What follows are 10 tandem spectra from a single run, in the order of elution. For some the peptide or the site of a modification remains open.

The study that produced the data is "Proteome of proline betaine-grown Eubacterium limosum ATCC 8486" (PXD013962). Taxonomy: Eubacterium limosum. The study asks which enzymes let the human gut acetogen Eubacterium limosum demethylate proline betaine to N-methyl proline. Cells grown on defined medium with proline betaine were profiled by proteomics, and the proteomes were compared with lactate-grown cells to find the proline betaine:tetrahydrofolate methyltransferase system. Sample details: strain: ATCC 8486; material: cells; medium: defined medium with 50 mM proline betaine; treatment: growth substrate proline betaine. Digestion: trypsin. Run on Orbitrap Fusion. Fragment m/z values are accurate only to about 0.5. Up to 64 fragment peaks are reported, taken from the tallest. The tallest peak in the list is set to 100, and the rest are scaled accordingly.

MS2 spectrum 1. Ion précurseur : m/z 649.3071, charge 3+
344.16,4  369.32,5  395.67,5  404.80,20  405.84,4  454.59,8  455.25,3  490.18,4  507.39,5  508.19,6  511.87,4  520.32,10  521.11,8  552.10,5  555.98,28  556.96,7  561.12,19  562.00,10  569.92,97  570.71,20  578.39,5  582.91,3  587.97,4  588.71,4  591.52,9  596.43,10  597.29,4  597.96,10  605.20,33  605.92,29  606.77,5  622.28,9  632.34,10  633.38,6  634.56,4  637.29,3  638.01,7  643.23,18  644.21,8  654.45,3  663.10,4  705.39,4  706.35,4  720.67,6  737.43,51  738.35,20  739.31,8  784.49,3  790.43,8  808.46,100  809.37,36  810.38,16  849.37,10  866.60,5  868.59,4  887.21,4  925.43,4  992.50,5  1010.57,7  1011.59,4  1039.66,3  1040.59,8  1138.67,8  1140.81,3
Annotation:
  622.28 y(5)
  737.43 y(6)
  808.46 y(7)
  404.80 y(7)(2+)
  784.49 y(14)(2+)
  507.39 b(4)
  705.39 b(6)
  868.59 b(7)
  925.43 b(8)
  1039.66 b(9)
  520.32 b(9)(2+)
  1138.67 b(10)
  569.92 b(10)(2+)
  605.20 b(11)(2+)
  790.43 y(7)-18
  561.12 b(10)-18(2+)
  596.43 b(11)-18(2+)
  738.35 y(6)+i
  809.37 y(7)+i
First choice: YSQKPTYGNVAN(deam)SM(ox)NVR (very strong, 98%)
Backbone bonds with an ion: 9 of 16
Organism: Eubacterium limosum

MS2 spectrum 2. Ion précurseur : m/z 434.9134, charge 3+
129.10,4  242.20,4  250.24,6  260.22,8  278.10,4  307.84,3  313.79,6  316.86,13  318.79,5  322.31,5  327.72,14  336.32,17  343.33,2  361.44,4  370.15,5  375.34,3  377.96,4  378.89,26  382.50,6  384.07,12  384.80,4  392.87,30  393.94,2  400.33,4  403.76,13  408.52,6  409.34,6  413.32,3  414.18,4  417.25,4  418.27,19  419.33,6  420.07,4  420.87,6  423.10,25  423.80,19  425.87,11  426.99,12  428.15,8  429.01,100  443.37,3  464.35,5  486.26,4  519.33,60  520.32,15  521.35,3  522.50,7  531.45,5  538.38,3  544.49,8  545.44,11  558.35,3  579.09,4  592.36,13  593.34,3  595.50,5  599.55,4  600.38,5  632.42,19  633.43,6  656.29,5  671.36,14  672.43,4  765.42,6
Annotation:
  260.22 y(2)
  418.27 y(4)
  519.33 y(5)
  632.42 y(6)
  316.86 y(6)(2+)
  486.26 b(4)
  600.38 b(5)
  671.36 b(6)
  336.32 b(6)(2+)
  392.87 b(7)(2+)
  443.37 b(8)(2+)
  129.10 y(1)-18
  429.01 precursor-18(3+)
  419.33 y(4)+i
  520.32 y(5)+i
  633.43 y(6)+i
  672.43 b(6)+i
First choice: LKN(deam)ENALTGTLK (strong, 85%) or LKNEN(deam)ALTGTLK (very weak, 10%)
Backbone bonds with an ion: 6 of 11

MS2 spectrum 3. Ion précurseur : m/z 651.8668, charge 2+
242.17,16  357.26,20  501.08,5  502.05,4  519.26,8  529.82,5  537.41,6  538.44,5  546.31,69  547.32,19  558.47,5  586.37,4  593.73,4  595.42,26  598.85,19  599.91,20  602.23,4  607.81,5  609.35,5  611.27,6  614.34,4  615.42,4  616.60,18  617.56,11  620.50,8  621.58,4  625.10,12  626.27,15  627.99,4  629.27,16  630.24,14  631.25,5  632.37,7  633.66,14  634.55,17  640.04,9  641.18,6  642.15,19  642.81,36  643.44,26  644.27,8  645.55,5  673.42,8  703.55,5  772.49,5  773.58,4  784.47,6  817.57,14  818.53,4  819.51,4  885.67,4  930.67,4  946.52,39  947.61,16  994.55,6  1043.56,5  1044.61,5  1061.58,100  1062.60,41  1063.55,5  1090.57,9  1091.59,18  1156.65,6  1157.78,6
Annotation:
  519.26 y(5)
  632.37 y(6)
  703.55 y(7)
  817.57 y(8)
  946.52 y(9)
  1061.58 y(10)
  595.42 y(11)(2+)
  242.17 b(2)
  357.26 b(3)
  784.47 b(7)
  1156.65 b(11)
  614.34 y(6)-18
  615.42 y(6)-17
  642.81 precursor-18(2+)
  818.53 y(8)+i
  947.61 y(9)+i
  1062.60 y(10)+i
First choice: LKN(deam)ENALTGTLK (strong, 90%) or LKNEN(deam)ALTGTLK (very weak, 5%)
Backbone bonds with an ion: 8 of 11

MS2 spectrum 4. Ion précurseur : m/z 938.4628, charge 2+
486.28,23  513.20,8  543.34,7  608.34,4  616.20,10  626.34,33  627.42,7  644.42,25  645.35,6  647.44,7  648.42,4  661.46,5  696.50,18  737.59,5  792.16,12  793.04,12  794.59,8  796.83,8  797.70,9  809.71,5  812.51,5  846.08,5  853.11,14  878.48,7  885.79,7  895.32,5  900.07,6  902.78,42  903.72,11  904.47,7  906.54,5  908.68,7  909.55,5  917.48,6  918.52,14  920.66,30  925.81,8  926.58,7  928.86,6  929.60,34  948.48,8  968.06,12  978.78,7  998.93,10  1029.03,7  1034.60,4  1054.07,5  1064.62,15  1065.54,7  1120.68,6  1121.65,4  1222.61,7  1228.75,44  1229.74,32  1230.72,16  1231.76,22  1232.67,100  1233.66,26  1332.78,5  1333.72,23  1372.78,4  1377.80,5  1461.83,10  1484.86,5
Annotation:
  878.48 y(8)
  1064.62 y(10)
  1232.67 y(12)
  1333.72 y(13)
  1461.83 y(15)
  796.83 y(16)(2+)
  543.34 b(6)
  644.42 b(7)
  812.51 b(9)
  626.34 b(7)-18
  794.59 b(9)-18
  929.60 precursor-18(2+)
  645.35 b(7)+i
  1065.54 y(10)+i
  1233.66 y(12)+i
First choice: GILMGATPAN(deam)ADAM(ox)VEVAK (moderate, 80%) or other (very weak, 20%)

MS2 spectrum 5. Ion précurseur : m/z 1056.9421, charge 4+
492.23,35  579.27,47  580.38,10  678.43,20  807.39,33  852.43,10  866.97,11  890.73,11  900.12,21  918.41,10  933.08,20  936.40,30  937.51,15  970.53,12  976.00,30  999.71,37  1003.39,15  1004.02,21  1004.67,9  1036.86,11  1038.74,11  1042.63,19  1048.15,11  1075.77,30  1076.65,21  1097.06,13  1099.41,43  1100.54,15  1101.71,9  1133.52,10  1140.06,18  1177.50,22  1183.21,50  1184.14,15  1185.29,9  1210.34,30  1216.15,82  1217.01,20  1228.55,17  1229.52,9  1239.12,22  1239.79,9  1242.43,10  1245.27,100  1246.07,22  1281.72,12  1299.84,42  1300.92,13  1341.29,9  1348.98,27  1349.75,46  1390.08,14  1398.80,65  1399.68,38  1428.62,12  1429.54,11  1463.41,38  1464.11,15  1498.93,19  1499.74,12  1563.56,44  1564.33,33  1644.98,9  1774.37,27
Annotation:
  492.23 y(4)
  579.27 y(5)
  678.43 y(6)
  807.39 y(7)
  936.40 y(8)
  1099.41 y(9)
  1228.55 y(10)
  1428.62 y(12)
  852.43 b(7)
  1281.72 b(11)
  1242.43 b(22)(2+)
  1299.84 b(23)(2+)
  1348.98 b(24)(2+)
  1398.80 b(25)(2+)
  1463.41 b(26)(2+)
  1563.56 b(28)(2+)
  1644.98 b(29)(2+)
  918.41 y(8)-18
  1390.08 b(25)-17(2+) or b(25)-18(2+)
  1498.93 b(27)(2+) or y(27)-18(2+)
  580.38 y(5)+i
  937.51 y(8)+i
  1100.54 y(9)+i
  1229.52 y(10)+i
  1429.54 y(12)+i
First choice: MYEQTAQEQTAEQQSADQKGDDDVVEAEYEEVSDDDK selected as M+1 (strong, 85%) or other (very weak, 15%)
Backbone bonds with an ion: 14 of 36
Organism: Eubacterium limosum

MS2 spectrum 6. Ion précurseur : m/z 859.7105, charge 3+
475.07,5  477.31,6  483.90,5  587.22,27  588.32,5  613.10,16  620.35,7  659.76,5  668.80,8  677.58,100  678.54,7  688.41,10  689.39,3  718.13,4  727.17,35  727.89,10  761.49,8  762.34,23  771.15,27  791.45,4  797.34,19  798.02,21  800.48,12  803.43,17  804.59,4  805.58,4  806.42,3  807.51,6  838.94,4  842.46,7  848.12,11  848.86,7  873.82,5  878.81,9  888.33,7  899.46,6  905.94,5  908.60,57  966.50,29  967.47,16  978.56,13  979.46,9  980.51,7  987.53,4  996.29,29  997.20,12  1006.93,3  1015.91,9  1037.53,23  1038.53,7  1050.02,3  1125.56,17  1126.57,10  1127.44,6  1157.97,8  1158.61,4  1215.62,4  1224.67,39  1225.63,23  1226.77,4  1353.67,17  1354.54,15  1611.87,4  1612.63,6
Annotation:
  587.22 y(5)
  688.41 y(6)
  803.43 y(7)
  966.50 y(8)
  483.90 y(8)(2+)
  1037.53 y(9)
  620.35 y(11)(2+)
  1353.67 y(12)
  677.58 y(12)(2+)
  800.48 y(14)(2+)
  908.60 y(16)(2+)
  1015.91 y(18)(2+)
  762.34 b(7)
  978.56 b(9)
  1125.56 b(10)
  1224.67 b(11)
  613.10 b(11)(2+)
  771.15 b(14)(2+)
  1611.87 b(15)
  996.29 b(18)(2+)
  791.45 y(14)-18(2+)
  899.46 y(16)-18(2+)
  1050.02 y(19)-18(2+)
  797.34 b(15)-18(2+)
  727.17 y(13)(2+) or b(13)(2+)
  588.32 y(5)+i
  689.39 y(6)+i
  804.59 y(7)+i
  967.47 y(8)+i
  979.46 b(9)+i
  1038.53 y(9)+i
  1126.57 b(10)+i
  1225.63 b(11)+i
  1354.54 y(12)+i
First choice: LMDTSDVTDFVNN(deam)SAYDTPDLDK (moderate, 65%) or LMDTSDVTDFVN(deam)NSAYDTPDLDK (very weak, 30%)

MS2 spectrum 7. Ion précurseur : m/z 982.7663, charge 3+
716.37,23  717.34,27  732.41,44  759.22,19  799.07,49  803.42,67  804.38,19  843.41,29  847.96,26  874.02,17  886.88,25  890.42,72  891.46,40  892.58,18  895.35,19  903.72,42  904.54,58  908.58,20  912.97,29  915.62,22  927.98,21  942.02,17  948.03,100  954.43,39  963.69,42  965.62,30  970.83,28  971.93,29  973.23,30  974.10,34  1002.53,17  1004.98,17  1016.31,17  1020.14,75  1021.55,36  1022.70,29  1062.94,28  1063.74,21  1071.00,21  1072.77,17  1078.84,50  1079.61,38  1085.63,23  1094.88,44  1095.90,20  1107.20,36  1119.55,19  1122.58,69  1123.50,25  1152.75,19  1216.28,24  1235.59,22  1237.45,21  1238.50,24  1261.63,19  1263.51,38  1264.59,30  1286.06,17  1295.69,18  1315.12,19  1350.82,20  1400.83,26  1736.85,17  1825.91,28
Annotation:
  716.37 y(6)
  803.42 y(7)
  890.42 y(8)
  1021.55 y(9)
  1122.58 y(10)
  1235.59 y(11)
  799.07 y(14)(2+)
  1094.88 y(21)(2+)
  1216.28 y(23)(2+)
  1119.55 b(10)
  1263.51 b(12)
  912.97 b(17)(2+)
  963.69 b(18)(2+)
  1072.77 b(20)(2+)
  1295.69 b(24)(2+)
  1400.83 b(26)(2+)
  1085.63 y(21)-18(2+)
  954.43 b(18)-18(2+)
  1020.14 b(19)-18(2+)
  1107.20 b(21)-18(2+)
  804.38 y(7)+i
  891.46 y(8)+i
  1123.50 y(10)+i
  1264.59 b(12)+i
First choice: SLEWQN(deam)GSDTGSSPYTITMSSDEDPLK (moderate, 70%) or other (very weak, 30%)

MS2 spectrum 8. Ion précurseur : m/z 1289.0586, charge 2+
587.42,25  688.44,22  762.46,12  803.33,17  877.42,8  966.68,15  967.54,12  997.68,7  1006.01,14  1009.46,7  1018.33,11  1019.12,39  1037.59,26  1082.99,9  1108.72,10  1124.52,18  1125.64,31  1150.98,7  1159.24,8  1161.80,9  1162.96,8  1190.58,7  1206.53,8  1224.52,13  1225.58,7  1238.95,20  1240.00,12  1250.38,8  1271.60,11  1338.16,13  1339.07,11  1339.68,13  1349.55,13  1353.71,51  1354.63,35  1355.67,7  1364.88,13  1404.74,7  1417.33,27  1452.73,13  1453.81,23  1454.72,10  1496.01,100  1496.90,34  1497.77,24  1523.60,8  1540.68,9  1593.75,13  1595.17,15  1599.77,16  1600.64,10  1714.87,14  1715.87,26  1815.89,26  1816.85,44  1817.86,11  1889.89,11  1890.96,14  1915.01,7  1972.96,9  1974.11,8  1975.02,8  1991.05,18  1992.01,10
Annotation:
  587.42 y(5)
  688.44 y(6)
  803.33 y(7)
  966.68 y(8)
  1037.59 y(9)
  1124.52 y(10)
  1353.71 y(12)
  1452.73 y(13)
  1599.77 y(14)
  1714.87 y(15)
  1815.89 y(16)
  1915.01 y(17)
  762.46 b(7)
  1125.64 b(10)
  1224.52 b(11)
  1339.68 b(12)
  1453.81 b(13)
  1540.68 b(14)
  1889.89 b(17)
  1991.05 b(18)
  1206.53 b(11)-18
  1523.60 b(14)-17
  1593.75 b(15)-18
  1972.96 b(18)-18
  1225.58 b(11)+i
  1354.63 y(12)+i
  1454.72 b(13)+i
  1600.64 y(14)+i
  1890.96 b(17)+i
  1974.11 b(18)-18+i
  1992.01 b(18)+i
First choice: LMDTSDVTDFVN(deam)NSAYDTPDLDK (strong, 85%) or LMDTSDVTDFVNN(deam)SAYDTPDLDK (very weak, 15%)
Backbone bonds with an ion: 13 of 22

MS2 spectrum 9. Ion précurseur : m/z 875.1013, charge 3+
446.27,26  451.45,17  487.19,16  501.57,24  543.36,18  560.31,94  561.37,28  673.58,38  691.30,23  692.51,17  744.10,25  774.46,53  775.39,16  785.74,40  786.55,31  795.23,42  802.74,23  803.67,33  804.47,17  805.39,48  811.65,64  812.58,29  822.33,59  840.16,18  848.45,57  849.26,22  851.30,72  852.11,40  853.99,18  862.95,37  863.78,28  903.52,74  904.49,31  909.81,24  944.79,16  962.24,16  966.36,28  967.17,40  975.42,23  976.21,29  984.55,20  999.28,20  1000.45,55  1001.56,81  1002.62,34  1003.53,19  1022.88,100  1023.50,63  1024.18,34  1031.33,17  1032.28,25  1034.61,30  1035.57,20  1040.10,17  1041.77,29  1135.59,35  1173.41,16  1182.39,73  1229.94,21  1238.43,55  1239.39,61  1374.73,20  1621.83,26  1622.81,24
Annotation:
  446.27 y(4)
  560.31 y(5)
  673.58 y(6)
  774.46 y(7)
  903.52 y(8)
  1034.61 y(9)
  1135.59 y(10)
  1621.83 y(14)
  811.65 y(14)(2+)
  909.81 y(16)(2+)
  1040.10 y(18)(2+)
  691.30 b(6)
  805.39 b(7)
  1001.56 b(9)
  1374.73 b(12)
  795.23 b(14)(2+)
  975.42 b(17)(2+)
  1032.28 b(18)(2+)
  1182.39 b(21)(2+)
  1238.43 b(22)(2+)
  543.36 y(5)-17
  984.55 b(9)-17
  966.36 y(17)(2+) or b(17)-18(2+)
  561.37 y(5)+i
  775.39 y(7)+i
  904.49 y(8)+i
  1002.62 b(9)+i
  1035.57 y(9)+i
  1622.81 y(14)+i
First choice: MNGQIFNPVPFEITMETLNDALK selected as M+1 (very strong, 99%)
Backbone bonds with an ion: 14 of 22

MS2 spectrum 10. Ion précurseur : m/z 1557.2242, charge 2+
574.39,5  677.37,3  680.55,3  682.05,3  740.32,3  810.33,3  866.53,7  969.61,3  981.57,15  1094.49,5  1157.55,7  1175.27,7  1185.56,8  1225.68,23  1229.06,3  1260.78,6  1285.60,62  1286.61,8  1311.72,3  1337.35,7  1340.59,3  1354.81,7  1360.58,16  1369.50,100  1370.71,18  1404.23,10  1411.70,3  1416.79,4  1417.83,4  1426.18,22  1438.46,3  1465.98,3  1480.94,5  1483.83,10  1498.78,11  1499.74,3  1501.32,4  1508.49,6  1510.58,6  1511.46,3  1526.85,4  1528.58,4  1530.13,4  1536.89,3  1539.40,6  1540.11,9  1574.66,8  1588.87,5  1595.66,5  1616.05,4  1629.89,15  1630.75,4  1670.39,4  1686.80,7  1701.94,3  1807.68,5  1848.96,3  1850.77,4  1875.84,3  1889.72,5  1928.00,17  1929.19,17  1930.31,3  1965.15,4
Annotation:
  574.39 y(5)
  866.53 y(7)
  981.57 y(8)
  1094.49 y(9)
  1225.68 y(10)
  1411.70 y(11)
  1498.78 y(12)
  1629.89 y(13)
  1928.00 y(16)
  1369.50 y(24)(2+)
  969.61 b(9)
  1185.56 b(11)
  1370.71 b(13)
  1483.83 b(14)
  1701.94 b(16)
  1157.55 a(11)
  1499.74 y(12)+i
  1630.75 y(13)+i
  1929.19 y(16)+i
First choice: FDIPAPDVNTN(deam)GQIMSWMIDEYNAITR selected as M+1 (strong, 85%) or other (very weak, 15%)
Backbone bonds with an ion: 12 of 26